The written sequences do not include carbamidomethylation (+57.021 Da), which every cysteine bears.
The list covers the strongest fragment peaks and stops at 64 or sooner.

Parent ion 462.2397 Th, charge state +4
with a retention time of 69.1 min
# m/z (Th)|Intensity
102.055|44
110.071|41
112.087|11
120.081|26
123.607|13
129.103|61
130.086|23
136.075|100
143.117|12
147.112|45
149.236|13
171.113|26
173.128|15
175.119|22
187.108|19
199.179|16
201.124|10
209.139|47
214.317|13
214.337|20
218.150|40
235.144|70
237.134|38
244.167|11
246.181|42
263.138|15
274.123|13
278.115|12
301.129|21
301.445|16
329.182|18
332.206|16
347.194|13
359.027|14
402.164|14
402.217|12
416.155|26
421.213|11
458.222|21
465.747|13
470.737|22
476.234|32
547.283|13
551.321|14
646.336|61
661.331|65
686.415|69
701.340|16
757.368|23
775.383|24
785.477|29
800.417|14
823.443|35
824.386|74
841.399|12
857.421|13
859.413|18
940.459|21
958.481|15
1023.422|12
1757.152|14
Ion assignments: y(1) (147.11); y(2) (218.15); y(3) (347.19); y(4) (476.23); y(6) (646.34); y(7) (775.38); y(16)^2 (859.41); b(2)^2 (129.10); b(6) (701.34); b(7) (800.42); b(8) (857.42); b(9) (958.48); y(1)-NH3 (130.09); y(2)-NH3 (201.12); y(3)-H2O (329.18); y(4)-H2O (458.22); y(7)-H2O (757.37); b(9)-H2O (940.46); b(9)-H2O^2 (470.74); imm(E) (102.06)
Shortlist:
#1 KKVDDDVGTIEGLEEAK | 99%
Calculated monoisotopic mass: 1844.9367 Da; Precursor mass error: -3.8 ppm; Backbone bonds with an ion: 12 of 16; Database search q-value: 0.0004; Neutral mass: 1844.930 Da; Order not shown by the fragments: V3-D6, G12-L13

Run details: Sample organism: Sus scrofa domesticus. The sample was digested using trypsin. The fragmentation method was HCD, and the measurements were made on Q Exactive HF.